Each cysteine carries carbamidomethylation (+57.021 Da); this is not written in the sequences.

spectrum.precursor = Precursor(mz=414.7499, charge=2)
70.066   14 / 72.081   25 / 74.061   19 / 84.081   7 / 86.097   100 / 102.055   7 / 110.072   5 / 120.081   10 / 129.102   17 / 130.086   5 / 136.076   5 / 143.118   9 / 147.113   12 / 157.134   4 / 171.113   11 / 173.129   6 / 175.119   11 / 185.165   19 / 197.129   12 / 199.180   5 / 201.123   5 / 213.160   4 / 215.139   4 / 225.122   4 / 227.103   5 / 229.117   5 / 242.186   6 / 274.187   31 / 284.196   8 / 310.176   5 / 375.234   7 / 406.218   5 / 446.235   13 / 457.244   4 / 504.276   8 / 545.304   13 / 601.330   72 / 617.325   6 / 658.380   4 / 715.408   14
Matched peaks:
m/z 72.081: Imm-V
m/z 86.097: Imm-L/I
m/z 143.118: a2
m/z 171.113: b2
m/z 175.119: y1
m/z 185.165: internal LV-CO
m/z 213.160: internal LV
m/z 274.187: y2
m/z 284.196: b3
m/z 446.235: y4
m/z 545.304: y5
m/z 658.380: y6
m/z 715.408: y7
Hits:
1. IGLVGDVR, confident
Chemical formula: C36H65N11O11
Calculated monoisotopic mass: 827.4865 Da
Precursor error: -1.5 ppm
Bonds covered: 6 of 7
Residues whose order the peaks leave open: G5-D6

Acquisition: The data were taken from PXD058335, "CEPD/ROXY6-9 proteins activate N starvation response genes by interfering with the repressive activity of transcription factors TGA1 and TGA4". The sample under study is from Arabidopsis thaliana. Sample details: strain: Col-0; material: root; treatment: biotin 150 µM, 1 h; extract: streptavidin pull-down of biotinylated proteins. Digest: trypsin. Instrument used: Q Exactive HF. Fragment m/z values are singly charged equivalents where a charge could be assigned, and as recorded otherwise.